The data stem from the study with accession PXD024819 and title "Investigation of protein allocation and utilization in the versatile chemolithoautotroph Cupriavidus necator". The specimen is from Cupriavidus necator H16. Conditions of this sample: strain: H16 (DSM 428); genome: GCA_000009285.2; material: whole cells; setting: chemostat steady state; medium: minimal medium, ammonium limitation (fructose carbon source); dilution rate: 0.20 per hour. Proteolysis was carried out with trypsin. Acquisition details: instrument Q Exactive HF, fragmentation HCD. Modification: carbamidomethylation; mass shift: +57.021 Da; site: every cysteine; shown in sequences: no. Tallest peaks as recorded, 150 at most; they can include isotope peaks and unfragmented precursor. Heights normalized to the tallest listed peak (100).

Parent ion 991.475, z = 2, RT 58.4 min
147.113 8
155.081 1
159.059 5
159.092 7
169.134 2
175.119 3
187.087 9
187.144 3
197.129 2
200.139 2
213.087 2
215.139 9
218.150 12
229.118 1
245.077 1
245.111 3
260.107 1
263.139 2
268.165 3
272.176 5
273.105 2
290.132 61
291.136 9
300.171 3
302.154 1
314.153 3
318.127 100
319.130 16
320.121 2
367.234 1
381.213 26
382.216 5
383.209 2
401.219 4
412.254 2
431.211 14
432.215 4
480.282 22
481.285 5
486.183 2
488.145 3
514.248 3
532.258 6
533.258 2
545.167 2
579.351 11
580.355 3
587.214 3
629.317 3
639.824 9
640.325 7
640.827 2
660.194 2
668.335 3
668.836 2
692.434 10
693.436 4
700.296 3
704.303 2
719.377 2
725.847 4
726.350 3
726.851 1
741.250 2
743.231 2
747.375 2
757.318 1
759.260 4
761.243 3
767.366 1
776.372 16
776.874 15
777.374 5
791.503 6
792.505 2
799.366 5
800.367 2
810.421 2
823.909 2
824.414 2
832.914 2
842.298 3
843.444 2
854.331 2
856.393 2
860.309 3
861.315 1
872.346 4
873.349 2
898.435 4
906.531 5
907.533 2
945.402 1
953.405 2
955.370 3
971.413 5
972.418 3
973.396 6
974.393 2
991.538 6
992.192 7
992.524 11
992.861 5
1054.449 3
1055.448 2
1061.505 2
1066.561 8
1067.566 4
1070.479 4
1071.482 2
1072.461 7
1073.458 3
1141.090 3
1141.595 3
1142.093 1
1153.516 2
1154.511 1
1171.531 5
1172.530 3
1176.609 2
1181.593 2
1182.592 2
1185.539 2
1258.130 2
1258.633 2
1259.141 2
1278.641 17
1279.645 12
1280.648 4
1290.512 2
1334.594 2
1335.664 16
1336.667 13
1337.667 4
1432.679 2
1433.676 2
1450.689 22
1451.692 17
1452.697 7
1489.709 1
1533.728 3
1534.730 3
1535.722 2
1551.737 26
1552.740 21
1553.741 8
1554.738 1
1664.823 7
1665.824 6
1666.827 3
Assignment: MWITN(deam)GPDCDVLVVYAK, 99%
PTMs: deamidation on N5 | Elemental formula: C89H136N20O27S2 | Calculated mass: 1980.9325 Da | Share of listed intensity explained: 77% | Bonds covered: 15 of 16 | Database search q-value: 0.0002 | Measured neutral mass: 1980.935 Da | Order not shown by the fragments: M1-W2
Annotated peaks:
| m/z | ion |
|---|---|
| 147.113 | y1 |
| 218.150 | y2 |
| 381.213 | y3 |
| 480.282 | y4 |
| 579.351 | y5 |
| 692.434 | y6 |
| 791.503 | y7 |
| 906.531 | y8 |
| 1066.561 | y9 |
| 1181.593 | y10 |
| 1278.641 | y11 |
| 639.824 | y11^2 |
| 1335.664 | y12 |
| 668.335 | y12^2 |
| 1450.689 | y13 |
| 725.847 | y13^2 |
| 1551.737 | y14 |
| 776.372 | y14^2 |
| 1664.823 | y15 |
| 832.914 | y15^2 |
| 318.127 | b2 |
| 431.211 | b3 |
| 532.258 | b4 |
| 704.303 | b6 |
| 1290.512 | b11 |
| 200.139 | y2-18 |
| 1432.679 | y13-18 |
| 1533.728 | y14-18 |
| 767.366 | y14-18^2 |
| 823.909 | y15-18^2 |
| 514.248 | b4-18 |
| 290.132 | a2 |
| 155.081 | internal GP |
| 187.144 | internal IT-28 |
| 197.129 | internal IT-18 |
| 213.087 | internal PD |
| 215.139 | internal IT |
| 263.139 | internal VY |
| 272.176 | internal WI-28 |
| 300.171 | internal WI |
| 383.209 | internal WIT-18 |
| 401.219 | internal WIT |
| 488.145 | internal PDCD |
| 587.214 | internal PDCDV |
| 700.296 | internal PDCDVL |
| 159.092 | imm. W |
| 291.136 | a2 isotope |
| 319.130 | b2 isotope |
| 382.216 | y3 isotope |
| 432.215 | b3 isotope |
| 481.285 | y4 isotope |
| 533.258 | b4 isotope |
| 580.355 | y5 isotope |
| 640.325 | y11^2 isotope |
| 640.827 | y11^2 2nd isotope |
| 668.836 | y12^2 isotope |
| 693.436 | y6 isotope |
| 726.350 | y13^2 isotope |
| 726.851 | y13^2 2nd isotope |
| 776.874 | y14^2 isotope |
| 777.374 | y14^2 2nd isotope |
| 792.505 | y7 isotope |
| 824.414 | y15-18^2 isotope |
| 907.533 | y8 isotope |
| 1067.566 | y9 isotope |
| 1182.592 | y10 isotope |
| 1279.645 | y11 isotope |
| 1280.648 | y11 2nd isotope |
| 1336.667 | y12 isotope |
| 1337.667 | y12 2nd isotope |
| 1433.676 | y13-18 isotope |
| 1451.692 | y13 isotope |
| 1452.697 | y13 2nd isotope |
| 1534.730 | y14-18 isotope |
| 1535.722 | y14-18 2nd isotope |
| 1552.740 | y14 isotope |
| 1553.741 | y14 2nd isotope |
| 1554.738 | y14 3rd isotope |
| 1665.824 | y15 isotope |
| 1666.827 | y15 2nd isotope |